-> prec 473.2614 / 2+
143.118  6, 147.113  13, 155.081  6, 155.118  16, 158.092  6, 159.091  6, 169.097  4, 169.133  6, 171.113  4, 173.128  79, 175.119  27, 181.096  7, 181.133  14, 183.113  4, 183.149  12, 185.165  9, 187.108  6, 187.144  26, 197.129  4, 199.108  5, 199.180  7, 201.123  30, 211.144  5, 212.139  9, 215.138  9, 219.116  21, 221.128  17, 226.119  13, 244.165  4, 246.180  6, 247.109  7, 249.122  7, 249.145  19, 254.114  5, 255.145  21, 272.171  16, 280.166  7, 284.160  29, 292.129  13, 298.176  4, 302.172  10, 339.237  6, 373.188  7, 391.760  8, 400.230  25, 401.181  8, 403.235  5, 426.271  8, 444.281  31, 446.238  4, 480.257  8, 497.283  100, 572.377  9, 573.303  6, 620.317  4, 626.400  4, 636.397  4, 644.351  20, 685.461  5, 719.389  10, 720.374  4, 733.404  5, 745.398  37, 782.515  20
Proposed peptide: SLTFPGAPR
Est. probability: 0.99
PTMs: none | Elemental formula: C43H68N12O12 | Theoretical neutral mass: 944.5080 Da | Precursor mass error: +0.3 ppm | Share of listed intensity explained: 61% | Bond coverage: 6 of 8 | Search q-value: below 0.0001 | Taxon: Equus caballus | Order taken from the database: S1-L2, G6-A7
Annotation: {"155.081": "int(PG)", "158.092": "y1-NH3", "169.097": "int(AP)", "173.128": "a2", "175.119": "y1", "183.113": "b2-H2O", "187.144": "int(LT-CO)", "197.129": "int(LT-H2O)", "201.123": "b2", "215.138": "int(LT)", "221.128": "int(TF-CO)", "226.119": "int(PGA)", "249.122": "int(TF)", "249.145": "y5++", "255.145": "y2-NH3", "272.171": "y2", "284.160": "b3-H2O", "302.172": "b3", "373.188": "int(FPGA)", "400.230": "y4", "480.257": "y5-NH3", "497.283": "y5", "644.351": "y6", "745.398": "y7"}
Probably co-isolated: M[+15.9949]VSGFVPLKPTVK (3+, m/z 473.61): y1 147.113, y2 246.180, b2 247.109, y4 444.281, y5 572.377, y6 685.461, y7 782.515

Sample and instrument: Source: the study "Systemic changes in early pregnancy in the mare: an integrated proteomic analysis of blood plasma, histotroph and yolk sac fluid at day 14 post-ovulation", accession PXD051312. Organism(s): Equus caballus. Plasma lysed in Na2CO3 with inhibitors, sonicated, urea/thiourea denatured, reduced (DTT), alkylated (iodoacetamide), Lys-C/trypsin digested, lipids precipitated with formic acid, desalted; processed in batches of 12; LC-MS/MS on Orbitrap (Exactive Plus / Exploris 480). enzyme=trypsin. The fragmentation method was HCD.